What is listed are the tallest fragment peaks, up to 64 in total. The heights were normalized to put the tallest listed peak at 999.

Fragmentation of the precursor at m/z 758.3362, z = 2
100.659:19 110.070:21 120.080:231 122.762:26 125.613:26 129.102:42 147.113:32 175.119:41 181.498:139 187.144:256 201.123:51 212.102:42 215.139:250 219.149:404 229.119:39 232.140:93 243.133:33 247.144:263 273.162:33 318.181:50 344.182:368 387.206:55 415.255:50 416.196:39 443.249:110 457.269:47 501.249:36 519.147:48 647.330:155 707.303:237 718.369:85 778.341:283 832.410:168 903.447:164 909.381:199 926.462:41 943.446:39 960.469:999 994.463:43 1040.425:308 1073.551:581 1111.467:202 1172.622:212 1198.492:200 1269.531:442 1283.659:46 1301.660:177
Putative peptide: FVASAMMAGC(cam)DDLK
Confidence: 0.99
Other candidates: none found
Chemical formula: C63H102N16O21S3; Theoretical neutral mass: 1514.6568 Da; Precursor error: +0.7 ppm; Bonds covered: 8 of 13; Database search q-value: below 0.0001; Neutral mass: 1514.658 Da; Residues the ladder does not order: F1-V2, G9-L13
What each peak is:
Imm-F 120.080
y1-H2O 129.102
y1 147.113
a2 219.149
b2 247.144
b3 318.181
b4-H2O 387.206
y6 707.303
y7 778.341
y8 909.381
y9 1040.425
y10 1111.467
y11 1198.492
y12 1269.531
Likely interfering peptide: TIEVLGANAGC(cam)VVGR [z=2] - y1 175.119, b2 215.139, y2 232.140, b3 344.182, b4 443.249, y6 647.330, y7 718.369, y8 832.410, y9 903.447, y10 960.469, y11 1073.551, y12 1172.622, y13 1301.660

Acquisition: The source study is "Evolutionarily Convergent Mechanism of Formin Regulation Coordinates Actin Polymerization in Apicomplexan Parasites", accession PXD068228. Biological source: Toxoplasma gondii ME49. Experimental condition: strain: ME49; extract: in-gel tryptic digest. The digestion used trypsin. What were the spectra measured on? Orbitrap Eclipse.